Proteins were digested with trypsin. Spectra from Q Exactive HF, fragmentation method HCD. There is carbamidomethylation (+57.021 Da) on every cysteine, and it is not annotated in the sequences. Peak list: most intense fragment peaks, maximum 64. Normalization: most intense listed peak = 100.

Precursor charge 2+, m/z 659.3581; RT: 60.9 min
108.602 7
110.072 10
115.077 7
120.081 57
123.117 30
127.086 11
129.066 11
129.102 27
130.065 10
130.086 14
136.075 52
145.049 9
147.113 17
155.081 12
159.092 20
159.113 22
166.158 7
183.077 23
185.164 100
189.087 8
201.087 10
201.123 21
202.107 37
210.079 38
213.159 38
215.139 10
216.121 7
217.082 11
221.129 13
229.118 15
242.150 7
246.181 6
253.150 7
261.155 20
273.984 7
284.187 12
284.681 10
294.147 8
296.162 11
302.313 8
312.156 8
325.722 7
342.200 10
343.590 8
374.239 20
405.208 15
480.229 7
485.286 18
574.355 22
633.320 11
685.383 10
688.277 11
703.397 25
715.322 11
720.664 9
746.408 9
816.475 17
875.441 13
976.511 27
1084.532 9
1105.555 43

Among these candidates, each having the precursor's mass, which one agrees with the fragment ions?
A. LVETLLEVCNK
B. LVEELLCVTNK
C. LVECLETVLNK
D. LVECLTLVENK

Option C. Matched b and y ions stand at 6 for A, 6 for B, 10 for C and 8 for D.

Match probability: 0.99
Fragment ions: {"y1-H2O": 129.102, "y1-NH3": 130.086, "y1": 147.113, "a2": 185.164, "b2": 213.159, "y2": 261.155, "b3": 342.200, "y3": 374.239, "y5": 574.355, "y6-H2O": 685.383, "y6": 703.397, "y7": 816.475, "y8": 976.511, "y9": 1105.555}